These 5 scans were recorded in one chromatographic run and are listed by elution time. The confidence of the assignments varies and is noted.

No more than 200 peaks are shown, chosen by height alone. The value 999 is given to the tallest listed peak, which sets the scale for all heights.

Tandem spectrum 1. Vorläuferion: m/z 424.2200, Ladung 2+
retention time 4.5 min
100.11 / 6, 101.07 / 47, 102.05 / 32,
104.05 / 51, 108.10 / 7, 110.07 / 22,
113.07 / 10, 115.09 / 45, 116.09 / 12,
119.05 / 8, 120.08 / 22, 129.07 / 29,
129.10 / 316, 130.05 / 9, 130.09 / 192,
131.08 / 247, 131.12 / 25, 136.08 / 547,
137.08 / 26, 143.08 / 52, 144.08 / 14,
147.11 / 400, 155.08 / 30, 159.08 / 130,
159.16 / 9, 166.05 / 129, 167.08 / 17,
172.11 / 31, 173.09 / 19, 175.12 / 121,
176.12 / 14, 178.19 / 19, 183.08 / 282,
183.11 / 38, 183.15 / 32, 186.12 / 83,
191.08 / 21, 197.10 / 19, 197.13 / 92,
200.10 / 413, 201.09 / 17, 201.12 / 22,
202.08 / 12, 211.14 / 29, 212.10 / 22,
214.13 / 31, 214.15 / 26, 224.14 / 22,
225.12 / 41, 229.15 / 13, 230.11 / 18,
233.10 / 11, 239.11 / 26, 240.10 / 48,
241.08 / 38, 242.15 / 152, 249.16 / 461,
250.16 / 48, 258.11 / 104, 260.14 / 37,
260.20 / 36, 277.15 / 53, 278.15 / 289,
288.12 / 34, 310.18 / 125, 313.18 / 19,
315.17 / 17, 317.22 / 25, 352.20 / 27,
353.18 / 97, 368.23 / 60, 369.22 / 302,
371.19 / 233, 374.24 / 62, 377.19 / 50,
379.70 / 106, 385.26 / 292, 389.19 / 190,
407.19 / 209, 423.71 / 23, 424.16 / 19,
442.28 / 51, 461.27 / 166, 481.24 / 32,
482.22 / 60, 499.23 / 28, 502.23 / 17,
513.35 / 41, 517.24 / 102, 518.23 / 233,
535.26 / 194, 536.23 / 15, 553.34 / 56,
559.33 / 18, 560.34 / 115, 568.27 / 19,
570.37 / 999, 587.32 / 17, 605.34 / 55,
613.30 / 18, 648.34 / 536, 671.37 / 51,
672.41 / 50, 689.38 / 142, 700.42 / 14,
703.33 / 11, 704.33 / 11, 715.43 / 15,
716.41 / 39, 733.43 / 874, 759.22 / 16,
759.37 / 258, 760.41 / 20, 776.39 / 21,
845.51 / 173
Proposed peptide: AQLQEMK (prob. 0.60) / AQIQEMK (prob. 0.35)
Peak annotations for the first candidate:
| m/z | ion |
|---|---|
| 101.07 | imm Q |
| 102.05 | imm E |
| 104.05 | imm M |
| 129.10 | y1-H2O |
| 130.09 | y1-NH3 |
| 147.11 | y1 |
| 172.11 | a2 |
| 183.08 | b2-NH3 |
| 200.10 | b2 |
| 260.14 | y2-H2O |
| 278.15 | y2 |
| 313.18 | b3 |
| 353.18 | int. LQE-H2O |
| 371.19 | int. LQE |
| 379.70 | y6-H2O(2+) |
| 389.19 | y3-H2O |
| 407.19 | y3 |
| 502.23 | int. LQEM |
| 517.24 | y4-H2O |
| 518.23 | y4-NH3 |
| 535.26 | y4 |
| 648.34 | y5 |
| 759.37 | y6-NH3 |
| 776.39 | y6 |

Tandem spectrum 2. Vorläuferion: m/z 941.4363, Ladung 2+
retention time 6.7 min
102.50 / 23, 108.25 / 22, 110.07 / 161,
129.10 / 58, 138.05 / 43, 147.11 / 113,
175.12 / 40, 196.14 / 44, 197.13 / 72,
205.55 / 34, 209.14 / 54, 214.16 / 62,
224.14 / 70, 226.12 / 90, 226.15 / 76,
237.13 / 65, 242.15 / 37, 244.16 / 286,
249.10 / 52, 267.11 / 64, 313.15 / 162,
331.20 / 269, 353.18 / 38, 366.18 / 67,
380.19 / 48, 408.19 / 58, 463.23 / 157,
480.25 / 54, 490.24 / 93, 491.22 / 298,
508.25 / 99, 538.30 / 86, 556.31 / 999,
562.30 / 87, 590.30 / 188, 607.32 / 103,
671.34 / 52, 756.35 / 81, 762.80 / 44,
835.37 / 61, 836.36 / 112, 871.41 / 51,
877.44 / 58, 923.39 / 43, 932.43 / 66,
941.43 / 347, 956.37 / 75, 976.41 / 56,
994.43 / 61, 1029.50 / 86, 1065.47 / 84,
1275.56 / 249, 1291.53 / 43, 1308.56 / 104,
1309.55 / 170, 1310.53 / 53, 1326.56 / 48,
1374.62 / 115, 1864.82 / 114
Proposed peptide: QLEHVMDSAAEDPQSPK (prob. 0.99)
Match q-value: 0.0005
Peak annotations:
| m/z | ion |
|---|---|
| 110.07 | imm H |
| 129.10 | y1-H2O |
| 147.11 | y1 |
| 209.14 | int. HV-CO |
| 214.16 | a2 |
| 224.14 | b2-H2O |
| 226.12 | int. PQ |
| 226.15 | y2-H2O |
| 237.13 | int. HV |
| 244.16 | y2 |
| 249.10 | int. EH-H2O |
| 267.11 | int. EH |
| 313.15 | int. PQS |
| 331.20 | y3 |
| 353.18 | b3-H2O |
| 366.18 | int. EHV |
| 380.19 | int. LEH |
| 480.25 | a4 |
| 490.24 | b4-H2O |
| 491.22 | b4-NH3 |
| 508.25 | b4 |
| 538.30 | y5-H2O |
| 556.31 | y5 |
| 590.30 | b5-NH3 |
| 607.32 | b5 |
| 671.34 | y6 |
| 756.35 | y14(2+) |
| 835.37 | b7-H2O |
| 836.36 | b7-NH3 |
| 871.41 | y8 |
| 923.39 | b8-NH3 |
| 932.43 | prec-H2O(2+) |
| 994.43 | b9-NH3 |
| 1065.47 | b10-NH3 |
| 1275.56 | y12 |
| 1308.56 | b12-H2O |
| 1326.56 | b12 |
| 1374.62 | y13 |

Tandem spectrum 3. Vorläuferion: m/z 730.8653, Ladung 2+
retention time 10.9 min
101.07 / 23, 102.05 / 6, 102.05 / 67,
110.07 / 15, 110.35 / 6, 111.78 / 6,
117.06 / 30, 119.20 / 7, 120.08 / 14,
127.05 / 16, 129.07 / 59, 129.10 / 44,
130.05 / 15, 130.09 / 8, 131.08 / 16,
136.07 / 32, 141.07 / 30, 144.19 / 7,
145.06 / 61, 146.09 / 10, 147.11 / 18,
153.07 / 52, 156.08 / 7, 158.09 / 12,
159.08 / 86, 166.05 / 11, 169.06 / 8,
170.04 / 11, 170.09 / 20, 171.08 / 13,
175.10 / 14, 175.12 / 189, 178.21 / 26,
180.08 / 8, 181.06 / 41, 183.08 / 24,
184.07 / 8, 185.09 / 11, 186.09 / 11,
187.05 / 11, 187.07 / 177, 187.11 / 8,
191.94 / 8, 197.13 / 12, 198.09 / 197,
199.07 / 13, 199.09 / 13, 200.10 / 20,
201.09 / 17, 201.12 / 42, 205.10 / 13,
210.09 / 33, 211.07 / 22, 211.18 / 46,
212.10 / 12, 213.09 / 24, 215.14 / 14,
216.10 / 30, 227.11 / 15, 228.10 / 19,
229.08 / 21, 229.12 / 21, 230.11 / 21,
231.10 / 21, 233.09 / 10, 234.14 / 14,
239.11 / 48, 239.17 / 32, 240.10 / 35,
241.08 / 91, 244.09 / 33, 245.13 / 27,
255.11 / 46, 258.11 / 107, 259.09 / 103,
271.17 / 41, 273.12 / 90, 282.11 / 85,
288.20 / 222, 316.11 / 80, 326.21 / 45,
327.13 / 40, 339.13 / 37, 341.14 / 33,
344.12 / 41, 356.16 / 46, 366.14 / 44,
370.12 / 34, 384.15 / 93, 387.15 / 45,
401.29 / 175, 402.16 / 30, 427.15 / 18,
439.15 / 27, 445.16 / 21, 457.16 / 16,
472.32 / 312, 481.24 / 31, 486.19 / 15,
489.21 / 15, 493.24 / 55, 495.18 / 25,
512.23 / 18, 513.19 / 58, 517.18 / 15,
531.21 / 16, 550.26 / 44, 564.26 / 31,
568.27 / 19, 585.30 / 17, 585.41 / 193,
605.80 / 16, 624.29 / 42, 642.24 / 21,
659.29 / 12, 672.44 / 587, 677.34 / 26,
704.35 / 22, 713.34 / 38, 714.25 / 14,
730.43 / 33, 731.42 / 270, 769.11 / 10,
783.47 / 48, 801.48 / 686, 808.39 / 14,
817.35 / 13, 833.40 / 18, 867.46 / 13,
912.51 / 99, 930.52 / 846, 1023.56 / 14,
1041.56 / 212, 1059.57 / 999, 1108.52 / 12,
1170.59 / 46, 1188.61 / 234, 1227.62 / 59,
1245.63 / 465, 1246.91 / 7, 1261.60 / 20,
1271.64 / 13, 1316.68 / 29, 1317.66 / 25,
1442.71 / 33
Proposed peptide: GSAGEEEESLAILR (prob. 0.99)
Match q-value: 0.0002
Peak annotations:
| m/z | ion |
|---|---|
| 101.07 | int. AG-CO |
| 102.05 | imm E |
| 117.06 | a2 |
| 127.05 | b2-H2O |
| 129.07 | int. AG |
| 131.08 | int. SA-CO |
| 141.07 | int. SA-H2O |
| 145.06 | b2 |
| 158.09 | y1-NH3 |
| 159.08 | int. SA |
| 169.06 | int. GE-H2O |
| 175.12 | y1 |
| 187.07 | int. GE |
| 198.09 | b3-H2O |
| 199.09 | b3-H2O+i |
| 201.12 | int. SL |
| 216.10 | b3 |
| 231.10 | int. EE-CO |
| 240.10 | int. AGE-H2O |
| 241.08 | int. EE-H2O |
| 245.13 | a4 |
| 255.11 | b4-H2O |
| 258.11 | int. AGE |
| 259.09 | int. EE |
| 271.17 | y2-NH3 |
| 273.12 | b4 |
| 288.20 | y2 |
| 316.11 | int. GEE |
| 384.15 | b5-H2O |
| 387.15 | int. AGEE |
| 401.29 | y3 |
| 402.16 | b5 |
| 445.16 | int. GEEE |
| 472.32 | y4 |
| 513.19 | b6-H2O |
| 585.41 | y5 |
| 672.44 | y6 |
| 783.47 | y7-H2O |
| 801.48 | y7 |
| 912.51 | y8-H2O |
| 930.52 | y8 |
| 1041.56 | y9-H2O |
| 1059.57 | y9 |
| 1170.59 | y10-H2O |
| 1188.61 | y10 |
| 1227.62 | y11-H2O |
| 1245.63 | y11 |
| 1316.68 | y12 |

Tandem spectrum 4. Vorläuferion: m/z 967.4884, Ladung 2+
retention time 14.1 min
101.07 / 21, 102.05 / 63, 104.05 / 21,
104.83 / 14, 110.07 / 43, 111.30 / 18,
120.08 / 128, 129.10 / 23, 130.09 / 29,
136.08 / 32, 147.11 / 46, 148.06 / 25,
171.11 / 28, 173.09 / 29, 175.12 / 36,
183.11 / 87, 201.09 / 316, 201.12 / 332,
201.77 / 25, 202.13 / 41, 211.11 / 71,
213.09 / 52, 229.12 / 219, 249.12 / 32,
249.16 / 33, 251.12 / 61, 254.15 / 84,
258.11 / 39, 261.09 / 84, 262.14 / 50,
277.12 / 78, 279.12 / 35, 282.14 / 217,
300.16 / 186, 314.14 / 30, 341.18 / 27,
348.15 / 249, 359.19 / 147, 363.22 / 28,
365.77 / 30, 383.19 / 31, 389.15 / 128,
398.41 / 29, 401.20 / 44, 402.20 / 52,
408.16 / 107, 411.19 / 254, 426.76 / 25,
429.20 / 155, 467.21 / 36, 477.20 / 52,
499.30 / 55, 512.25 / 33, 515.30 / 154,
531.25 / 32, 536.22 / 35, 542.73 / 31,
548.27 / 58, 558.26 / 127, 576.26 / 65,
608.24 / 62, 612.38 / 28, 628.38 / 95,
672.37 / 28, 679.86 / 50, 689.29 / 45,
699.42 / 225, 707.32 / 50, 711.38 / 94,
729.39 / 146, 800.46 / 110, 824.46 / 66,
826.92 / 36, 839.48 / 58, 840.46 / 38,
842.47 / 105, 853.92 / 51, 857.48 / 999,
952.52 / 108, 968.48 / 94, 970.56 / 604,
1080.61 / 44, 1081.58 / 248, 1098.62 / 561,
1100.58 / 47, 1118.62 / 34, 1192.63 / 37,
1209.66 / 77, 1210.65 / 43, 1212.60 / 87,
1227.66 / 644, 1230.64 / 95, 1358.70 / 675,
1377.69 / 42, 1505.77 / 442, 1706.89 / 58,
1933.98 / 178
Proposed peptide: EVAEFMEQLGTALRPDK (prob. 0.99)
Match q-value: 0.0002
Peak annotations:
| m/z | ion |
|---|---|
| 101.07 | imm Q |
| 102.05 | a1 |
| 104.05 | imm M |
| 120.08 | imm F |
| 129.10 | y1-H2O |
| 130.09 | y1-NH3 |
| 147.11 | y1 |
| 171.11 | int. VA |
| 173.09 | int. TA |
| 201.09 | int. AE |
| 201.12 | a2 |
| 202.13 | a2+i |
| 211.11 | b2-H2O |
| 213.09 | int. PD |
| 229.12 | b2 |
| 249.12 | int. EF-CO |
| 251.12 | int. FM-CO |
| 258.11 | int. EQ |
| 261.09 | int. ME |
| 262.14 | y2 |
| 277.12 | int. EF |
| 279.12 | int. FM |
| 282.14 | b3-H2O |
| 300.16 | b3 |
| 341.18 | y3-H2O |
| 348.15 | int. AEF |
| 359.19 | y3 |
| 389.15 | int. MEQ |
| 401.20 | a4 |
| 408.16 | int. EFM |
| 411.19 | b4-H2O |
| 429.20 | b4 |
| 515.30 | y4 |
| 548.27 | a5 |
| 558.26 | b5-H2O |
| 576.26 | b5 |
| 628.38 | y5 |
| 679.86 | y12(2+) |
| 689.29 | b6-H2O |
| 699.42 | y6 |
| 800.46 | y7 |
| 839.48 | y8-H2O |
| 840.46 | y8-NH3 |
| 857.48 | y8 |
| 970.56 | y9 |
| 1080.61 | y10-H2O |
| 1098.62 | y10 |
| 1209.66 | y11-H2O |
| 1227.66 | y11 |
| 1358.70 | y12 |
| 1505.77 | y13 |

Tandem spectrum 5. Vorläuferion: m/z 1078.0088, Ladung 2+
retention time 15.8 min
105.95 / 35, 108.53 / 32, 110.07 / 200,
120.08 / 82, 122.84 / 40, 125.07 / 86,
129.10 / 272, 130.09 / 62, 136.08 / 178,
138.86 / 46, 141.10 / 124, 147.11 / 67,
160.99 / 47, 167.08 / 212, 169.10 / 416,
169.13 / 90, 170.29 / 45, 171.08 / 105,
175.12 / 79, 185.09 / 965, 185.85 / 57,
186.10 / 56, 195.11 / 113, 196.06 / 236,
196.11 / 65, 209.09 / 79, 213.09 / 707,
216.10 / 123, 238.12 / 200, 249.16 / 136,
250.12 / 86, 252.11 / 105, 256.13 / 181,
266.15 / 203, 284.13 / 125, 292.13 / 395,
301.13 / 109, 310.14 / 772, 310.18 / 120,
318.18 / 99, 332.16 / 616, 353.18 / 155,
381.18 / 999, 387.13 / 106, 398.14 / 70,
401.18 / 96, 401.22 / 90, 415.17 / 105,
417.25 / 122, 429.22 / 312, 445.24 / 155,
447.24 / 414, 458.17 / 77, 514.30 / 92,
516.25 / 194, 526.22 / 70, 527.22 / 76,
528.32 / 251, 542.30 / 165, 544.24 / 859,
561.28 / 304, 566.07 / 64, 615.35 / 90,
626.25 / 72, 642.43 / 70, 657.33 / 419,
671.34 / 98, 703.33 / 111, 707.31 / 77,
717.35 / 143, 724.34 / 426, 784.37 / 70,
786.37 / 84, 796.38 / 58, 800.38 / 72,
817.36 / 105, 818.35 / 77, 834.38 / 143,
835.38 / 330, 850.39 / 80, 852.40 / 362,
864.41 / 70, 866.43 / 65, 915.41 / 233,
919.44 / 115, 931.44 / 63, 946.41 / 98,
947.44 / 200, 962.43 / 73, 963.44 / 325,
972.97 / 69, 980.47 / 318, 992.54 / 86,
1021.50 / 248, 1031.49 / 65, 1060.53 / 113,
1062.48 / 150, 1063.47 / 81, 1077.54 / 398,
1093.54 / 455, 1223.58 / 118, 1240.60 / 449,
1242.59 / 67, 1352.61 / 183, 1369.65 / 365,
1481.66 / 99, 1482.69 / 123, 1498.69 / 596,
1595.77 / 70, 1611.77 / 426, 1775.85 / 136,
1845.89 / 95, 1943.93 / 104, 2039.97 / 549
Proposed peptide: DPPAYIEEFLQQYNHYK (prob. 0.99)
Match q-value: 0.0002
Peak annotations:
| m/z | ion |
|---|---|
| 110.07 | imm H |
| 120.08 | imm F |
| 129.10 | y1-H2O |
| 130.09 | y1-NH3 |
| 136.08 | imm Y |
| 141.10 | int. PA-CO |
| 147.11 | y1 |
| 169.10 | int. PA |
| 185.09 | a2 |
| 186.10 | a2+i |
| 195.11 | int. PP |
| 213.09 | b2 |
| 252.11 | int. NH |
| 266.15 | int. PPA |
| 292.13 | b3-H2O |
| 310.14 | b3 |
| 310.18 | y2 |
| 332.16 | int. PAY |
| 353.18 | a4 |
| 381.18 | b4 |
| 415.17 | int. YNH |
| 429.22 | int. PPAY |
| 445.24 | int. PAYI |
| 447.24 | y3 |
| 516.25 | a5 |
| 526.22 | b5-H2O |
| 542.30 | int. PPAYI |
| 544.24 | b5 |
| 561.28 | y4 |
| 657.33 | b6 |
| 671.34 | int. PPAYIE |
| 703.33 | int. PAYIEE |
| 707.31 | y5-NH3 |
| 724.34 | y5 |
| 786.37 | b7 |
| 835.38 | y6-NH3 |
| 852.40 | y6 |
| 915.41 | b8 |
| 963.44 | y7-NH3 |
| 980.47 | y7 |
| 1062.48 | b9 |
| 1093.54 | y8 |
| 1223.58 | y9-NH3 |
| 1240.60 | y9 |
| 1352.61 | y10-NH3 |
| 1369.65 | y10 |
| 1481.66 | y11-NH3 |
| 1498.69 | y11 |
| 1611.77 | y12 |
| 1845.89 | y14 |
| 2039.97 | y16 |

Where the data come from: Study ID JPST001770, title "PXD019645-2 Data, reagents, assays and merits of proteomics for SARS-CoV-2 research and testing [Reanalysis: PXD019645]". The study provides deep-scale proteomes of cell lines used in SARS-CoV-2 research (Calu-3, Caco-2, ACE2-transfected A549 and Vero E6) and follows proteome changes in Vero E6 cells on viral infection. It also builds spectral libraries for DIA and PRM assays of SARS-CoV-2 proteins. Cell line proteomes, deep-scale with peptide fractionation; LC-MS/MS on an Orbitrap Fusion Lumos; reanalysed with MaxQuant. Proteins were cut into peptides with trypsin. Data were collected on Orbitrap Fusion Lumos.